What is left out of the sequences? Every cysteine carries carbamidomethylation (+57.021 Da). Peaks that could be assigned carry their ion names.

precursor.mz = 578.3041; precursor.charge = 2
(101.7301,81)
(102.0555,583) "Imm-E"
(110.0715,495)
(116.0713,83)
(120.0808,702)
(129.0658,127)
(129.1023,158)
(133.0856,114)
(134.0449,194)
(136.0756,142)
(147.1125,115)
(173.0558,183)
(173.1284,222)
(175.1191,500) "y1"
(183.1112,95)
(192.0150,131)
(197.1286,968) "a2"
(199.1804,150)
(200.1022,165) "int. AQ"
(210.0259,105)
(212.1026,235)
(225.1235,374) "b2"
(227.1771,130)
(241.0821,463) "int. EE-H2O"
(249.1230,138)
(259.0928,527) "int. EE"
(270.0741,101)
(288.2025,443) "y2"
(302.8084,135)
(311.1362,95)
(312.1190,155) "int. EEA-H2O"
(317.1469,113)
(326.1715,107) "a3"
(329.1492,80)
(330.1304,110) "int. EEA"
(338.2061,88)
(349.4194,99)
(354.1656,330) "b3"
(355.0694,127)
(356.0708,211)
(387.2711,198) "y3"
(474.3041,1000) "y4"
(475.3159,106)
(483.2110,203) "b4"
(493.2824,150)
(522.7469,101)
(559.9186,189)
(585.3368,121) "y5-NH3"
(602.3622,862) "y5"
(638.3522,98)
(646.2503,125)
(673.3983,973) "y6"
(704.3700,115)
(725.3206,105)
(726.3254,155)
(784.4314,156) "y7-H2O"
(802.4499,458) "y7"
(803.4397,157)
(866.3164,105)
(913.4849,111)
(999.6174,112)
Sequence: (pyro)-QIEEAQSVLR (confidence 0.99)
PTMs: cyclisation to pyroglutamate on the N-terminus
Calculated monoisotopic mass: 1154.5932 Da
Precursor error: +0.4 ppm
Intensity explained: 58%
Cleavages seen: 8 of 9
Neutral mass: 1154.594 Da

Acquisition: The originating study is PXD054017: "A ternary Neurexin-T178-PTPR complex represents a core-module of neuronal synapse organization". The study covers Mus musculus and Rattus norvegicus. Experimental condition: genotype: T178B knockdown (shRNA); treatment: affinity purification with anti-PTPRS; method: Q Exactive HF-X, HCD top25. The proteins had been digested by trypsin.